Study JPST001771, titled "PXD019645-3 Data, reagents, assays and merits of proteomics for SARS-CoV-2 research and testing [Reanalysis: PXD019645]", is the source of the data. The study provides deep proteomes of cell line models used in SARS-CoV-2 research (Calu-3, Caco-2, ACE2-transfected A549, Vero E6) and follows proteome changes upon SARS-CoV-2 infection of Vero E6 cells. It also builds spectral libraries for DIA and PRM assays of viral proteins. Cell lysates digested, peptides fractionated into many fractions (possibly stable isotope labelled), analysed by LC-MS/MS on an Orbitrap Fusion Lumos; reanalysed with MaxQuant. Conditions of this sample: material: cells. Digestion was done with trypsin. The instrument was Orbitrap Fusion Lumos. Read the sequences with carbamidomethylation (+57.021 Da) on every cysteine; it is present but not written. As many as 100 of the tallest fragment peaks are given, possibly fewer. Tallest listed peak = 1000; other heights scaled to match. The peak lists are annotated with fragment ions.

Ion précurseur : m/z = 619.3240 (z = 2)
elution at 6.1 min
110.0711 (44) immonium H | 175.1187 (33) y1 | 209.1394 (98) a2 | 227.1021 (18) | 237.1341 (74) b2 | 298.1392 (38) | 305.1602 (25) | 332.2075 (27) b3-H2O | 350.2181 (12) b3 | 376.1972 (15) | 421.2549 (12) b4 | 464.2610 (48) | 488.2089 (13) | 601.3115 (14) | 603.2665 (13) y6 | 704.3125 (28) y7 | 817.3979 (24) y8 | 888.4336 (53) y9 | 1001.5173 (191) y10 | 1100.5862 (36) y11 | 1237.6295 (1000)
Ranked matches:
#1 HVLALTGCGPGR, probability 90%
Modified residues: only the fixed ones; Theoretical neutral mass: 1236.6397 Da; Explained intensity: 35%; Backbone bonds with an ion: 7 of 11; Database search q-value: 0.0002; Precursor neutral mass: 1236.633 Da; Order not fixed by the main ion series: G7-G11